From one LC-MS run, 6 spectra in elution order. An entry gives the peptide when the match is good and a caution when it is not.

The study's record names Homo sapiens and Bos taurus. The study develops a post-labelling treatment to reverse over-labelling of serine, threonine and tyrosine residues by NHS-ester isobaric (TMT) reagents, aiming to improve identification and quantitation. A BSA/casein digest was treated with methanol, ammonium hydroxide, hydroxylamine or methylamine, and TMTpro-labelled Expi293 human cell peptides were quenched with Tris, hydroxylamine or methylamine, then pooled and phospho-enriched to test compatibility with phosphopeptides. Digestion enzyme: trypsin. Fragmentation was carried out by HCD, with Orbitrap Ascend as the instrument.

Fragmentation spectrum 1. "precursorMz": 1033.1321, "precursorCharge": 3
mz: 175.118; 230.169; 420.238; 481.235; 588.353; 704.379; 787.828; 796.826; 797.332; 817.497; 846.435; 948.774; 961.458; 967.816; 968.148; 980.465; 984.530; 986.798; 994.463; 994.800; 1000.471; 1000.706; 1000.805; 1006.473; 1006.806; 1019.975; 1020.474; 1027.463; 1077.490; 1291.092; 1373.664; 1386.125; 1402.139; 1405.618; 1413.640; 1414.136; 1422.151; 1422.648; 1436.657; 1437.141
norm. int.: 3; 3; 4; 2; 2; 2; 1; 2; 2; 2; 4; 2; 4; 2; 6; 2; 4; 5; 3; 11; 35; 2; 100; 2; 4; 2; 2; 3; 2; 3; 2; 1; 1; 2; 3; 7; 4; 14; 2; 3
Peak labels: 1000.81 prec-H3PO4^3+ iso1, 1000.47 prec-H3PO4^3+, 420.24 b1, 961.46 y8, 846.44 y7, 175.12 y1, 1027.46 prec-NH3^3+, 1077.49 b13-H3PO4^2+, 1020.47 b12-H3PO4^2+ iso1, 797.33 y13^2+ iso1, 481.24 y8^2+, 796.83 y13^2+, 588.35 y5, 1373.66 b6-NH3, 1019.98 b12-H3PO4^2+, 704.38 b7-H3PO4^2+, 787.83 y13-H2O^2+
Best candidate: [TMTpro]-DIK[TMTpro]EES[Phospho]DEEEEDDEESGRLR
P(correct): 90%
Theoretical neutral mass: 3096.3905 Da
Error: -5.2 ppm
Backbone bonds with an ion: 6 of 19
Protein's organism: Homo sapiens
Measured neutral mass: 3096.374 Da

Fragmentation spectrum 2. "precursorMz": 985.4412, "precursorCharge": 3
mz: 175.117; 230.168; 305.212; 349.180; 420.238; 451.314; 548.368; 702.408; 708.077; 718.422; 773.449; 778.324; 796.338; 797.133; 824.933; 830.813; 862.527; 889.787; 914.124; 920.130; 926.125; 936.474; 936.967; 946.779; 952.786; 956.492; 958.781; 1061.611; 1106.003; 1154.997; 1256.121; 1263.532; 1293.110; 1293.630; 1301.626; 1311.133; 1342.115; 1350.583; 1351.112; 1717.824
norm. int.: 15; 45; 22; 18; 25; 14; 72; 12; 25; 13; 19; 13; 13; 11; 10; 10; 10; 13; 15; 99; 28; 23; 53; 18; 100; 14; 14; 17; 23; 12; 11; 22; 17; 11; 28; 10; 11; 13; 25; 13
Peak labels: 952.79 prec-H3PO4^3+, 548.37 y2, 420.24 b1, 305.21 cleaved tag, 349.18 y3-H2O^2+, 451.31 y1, 718.42 y8-H3PO4^2+, 1155.00 b15-H3PO4^2+, 824.93 y9^2+
Best candidate: [TMTpro]-DLES[Phospho]C[Carbamidomethyl]SDDDNQGSK[TMTpro]S[Phospho]PK[TMTpro]
P(correct): 60%
Alternatives: [TMTpro]-DLESC[Carbamidomethyl]S[Phospho]DDDNQGSK[TMTpro]S[Phospho]PK[TMTpro] (15%); [TMTpro]-DLES[Phospho]C[Carbamidomethyl]SDDDNQGS[Phospho]K[TMTpro]SPK[TMTpro] (10%); another sequence or form (15%)
These differ only in where the modification sits.
Protein's organism: Homo sapiens
Measured neutral mass: 2953.302 Da

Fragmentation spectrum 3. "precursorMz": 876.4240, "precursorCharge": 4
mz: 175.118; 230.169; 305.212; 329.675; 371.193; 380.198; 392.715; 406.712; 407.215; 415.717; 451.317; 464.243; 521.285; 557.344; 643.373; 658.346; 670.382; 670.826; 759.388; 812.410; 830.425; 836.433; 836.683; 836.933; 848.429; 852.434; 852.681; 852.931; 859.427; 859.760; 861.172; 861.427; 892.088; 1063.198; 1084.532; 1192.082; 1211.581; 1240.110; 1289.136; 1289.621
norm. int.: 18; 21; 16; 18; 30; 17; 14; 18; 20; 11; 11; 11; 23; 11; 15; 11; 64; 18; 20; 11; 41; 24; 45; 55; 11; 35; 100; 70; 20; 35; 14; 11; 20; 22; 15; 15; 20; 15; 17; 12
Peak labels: 670.38 y6, 830.43 b5, 371.19 b4-H2O^2+, 521.29 b2, 759.39 b4, 1211.58 y11, 175.12 y1, 406.71 b5-H2O^2+, 329.68 b3^2+, 380.20 b4^2+, 305.21 cleaved tag, 812.41 b5-H2O, 658.35 b3, 464.24 b6^2+, 415.72 b5^2+
Best candidate: [TMTpro]-SEHTAPPPEEPTDK[TMTpro]S[Phospho]PEAEDPLGVER
P(correct): 80%
Alternatives: [TMTpro]-SEHTAPPPEEPT[Phospho]DK[TMTpro]SPEAEDPLGVER (10%)
These differ only in where the modification sits.
Protein's organism: Homo sapiens
Measured neutral mass: 3501.667 Da

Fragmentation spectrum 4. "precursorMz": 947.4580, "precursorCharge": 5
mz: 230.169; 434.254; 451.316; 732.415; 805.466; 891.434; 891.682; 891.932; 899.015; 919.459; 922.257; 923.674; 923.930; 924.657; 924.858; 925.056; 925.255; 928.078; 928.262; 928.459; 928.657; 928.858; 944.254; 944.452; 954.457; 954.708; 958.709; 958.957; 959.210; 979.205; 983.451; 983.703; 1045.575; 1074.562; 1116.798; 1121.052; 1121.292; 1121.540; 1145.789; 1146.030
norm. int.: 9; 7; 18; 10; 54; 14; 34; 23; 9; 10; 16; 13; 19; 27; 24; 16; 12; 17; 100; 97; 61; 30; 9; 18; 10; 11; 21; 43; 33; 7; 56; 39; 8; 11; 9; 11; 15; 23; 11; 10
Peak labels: 805.47 y4, 451.32 y1, 1074.56 y7, 732.42 b4, 1045.58 b7, 434.25 b1
Best candidate: [TMTpro]-EINALAEHGDLELDERGDREEEVERPVSS[Phospho]PGDPEQK[TMTpro]
P(correct): 45%
Alternatives: [TMTpro]-EINALAEHGDLELDERGDREEEVERPVS[Phospho]SPGDPEQK[TMTpro] (10%); another sequence or form (45%)
These differ only in where the modification sits.
Measured neutral mass: 4732.254 Da

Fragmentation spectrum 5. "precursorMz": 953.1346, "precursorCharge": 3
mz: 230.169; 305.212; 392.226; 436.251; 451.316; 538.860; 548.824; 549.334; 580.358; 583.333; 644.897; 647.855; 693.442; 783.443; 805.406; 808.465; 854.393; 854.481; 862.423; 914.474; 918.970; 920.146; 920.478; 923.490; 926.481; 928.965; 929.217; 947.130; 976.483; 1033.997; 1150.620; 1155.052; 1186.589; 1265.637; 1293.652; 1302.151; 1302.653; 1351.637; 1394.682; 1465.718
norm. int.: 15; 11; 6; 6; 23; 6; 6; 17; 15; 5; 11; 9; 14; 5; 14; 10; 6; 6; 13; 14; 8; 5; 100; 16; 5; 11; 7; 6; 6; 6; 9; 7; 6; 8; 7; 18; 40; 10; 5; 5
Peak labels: 920.48 prec-H3PO4^3+, 451.32 y1, 923.49 y5, 580.36 y2, 693.44 y3, 805.41 b9-H3PO4^2+, 862.42 b10-H3PO4^2+, 305.21 cleaved tag, 808.47 y4, 647.86 b6-H3PO4^2+, 1150.62 y7, 918.97 b11-H3PO4^2+, 1265.64 y8, 1155.05 b15-H3PO4^2+, 854.39 b9^2+, 1034.00 b13-H3PO4^2+, 976.48 b12-H3PO4^2+, 947.13 prec-H2O^3+, 548.82 b4^2+, 1394.68 y9, 1465.72 y10, 583.33 b5-H3PO4^2+
Best candidate: [TMTpro]-K[TMTpro]ETES[Phospho]EAEDNLDDLEK[TMTpro]
P(correct): 95%
Theoretical neutral mass: 2856.4099 Da
Error: -9.8 ppm
Backbone bonds with an ion: 10 of 15
Protein's organism: Homo sapiens
Measured neutral mass: 2856.382 Da

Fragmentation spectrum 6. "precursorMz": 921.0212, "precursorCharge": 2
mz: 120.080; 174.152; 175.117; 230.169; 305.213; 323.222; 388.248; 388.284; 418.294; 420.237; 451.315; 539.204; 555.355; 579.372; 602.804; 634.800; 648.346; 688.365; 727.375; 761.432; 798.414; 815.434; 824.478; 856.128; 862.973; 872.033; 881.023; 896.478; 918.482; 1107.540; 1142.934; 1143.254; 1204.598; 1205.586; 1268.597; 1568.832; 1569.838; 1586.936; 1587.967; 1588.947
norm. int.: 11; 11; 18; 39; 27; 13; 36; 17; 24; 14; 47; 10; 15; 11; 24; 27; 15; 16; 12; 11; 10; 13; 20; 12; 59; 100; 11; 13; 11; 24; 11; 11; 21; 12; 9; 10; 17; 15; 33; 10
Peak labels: 872.03 prec-H3PO4^2+, 451.32 y1, 305.21 cleaved tag, 418.29 b1, 555.36 b2, 579.37 y2
Best candidate: [TMTpro]-LHVS[Phospho]TINLQK[TMTpro]
P(correct): 70%
Alternatives: [TMTpro]-LHVST[Phospho]INLQK[TMTpro] (15%)
These differ only in where the modification sits.
Measured neutral mass: 1840.028 Da